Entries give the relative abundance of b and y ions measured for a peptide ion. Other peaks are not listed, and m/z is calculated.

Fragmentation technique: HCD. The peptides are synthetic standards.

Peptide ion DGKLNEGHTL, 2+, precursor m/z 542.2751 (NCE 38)
132.102 ... 29 y1; 173.056 ... 14 b2; 233.150 ... 100 y2; 301.151 ... 47 b3
329.164 ... 3 b6^2+; 370.208 ... 37 y3; 414.235 ... 84 b4; 426.204 ... 58 b8^2+
427.230 ... 33 y4; 456.251 ... 14 y8^2+; 476.728 ... 37 b9^2+; 484.762 ... 26 y9^2+
528.278 ... 9 b5; 556.273 ... 29 y5; 657.320 ... 11 b6; 670.315 ... 65 y6
714.342 ... 50 b7; 783.400 ... 62 y7; 851.401 ... 23 b8; 911.495 ... 4 y8
968.516 ... 5 y9

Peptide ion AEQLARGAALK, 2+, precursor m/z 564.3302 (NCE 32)
147.113 ... 67 y1; 201.087 ... 24 b2; 260.197 ... 27 y2; 329.146 ... 21 b3
331.234 ... 9 y3; 363.698 ... 2 b7^2+; 399.217 ... 10 b8^2+; 400.261 ... 2 y8^2+
402.271 ... 2 y4; 434.735 ... 8 b9^2+; 442.230 ... 3 b4; 459.293 ... 7 y5
464.290 ... 47 y9^2+; 491.277 ... 2 b10^2+; 513.267 ... 2 b5; 528.812 ... 19 y10^2+
615.394 ... 6 y6; 669.368 ... 11 b6; 686.431 ... 31 y7; 726.389 ... 3 b7
797.426 ... 24 b8; 799.515 ... 32 y8; 868.464 ... 100 b9; 927.573 ... 28 y9
981.548 ... 82 b10; 1056.616 ... 2 y10

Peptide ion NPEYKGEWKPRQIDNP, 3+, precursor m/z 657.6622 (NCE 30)
116.071 ... 92 y1; 212.103 ... 24 b2; 230.114 ... 8 y2; 341.146 ... 10 b3
670.341 ... 9 y11^2+; 813.923 ... 9 b13^2+; 815.920 ... 12 y13^2+; 818.368 ... 7 b7
839.437 ... 35 y7; 871.436 ... 47 b14^2+; 880.442 ... 10 y14^2+; 928.458 ... 79 b15^2+
928.968 ... 100 y15^2+; 1004.447 ... 8 b8

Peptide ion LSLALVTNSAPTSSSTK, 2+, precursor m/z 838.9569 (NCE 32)
147.113 ... 8 y1; 201.123 ... 25 b2; 248.160 ... 5 y2; 314.207 ... 22 b3
335.193 ... 8 y3; 385.245 ... 73 b4; 422.225 ... 12 y4; 498.329 ... 19 b5
509.257 ... 12 y5; 597.397 ... 5 b6; 610.304 ... 6 y6; 707.357 ... 100 y7
778.394 ... 31 y8; 865.426 ... 29 y9; 979.469 ... 36 y10; 1080.517 ... 88 y11
1179.585 ... 57 y12; 1292.669 ... 18 y13; 1363.706 ... 9 y14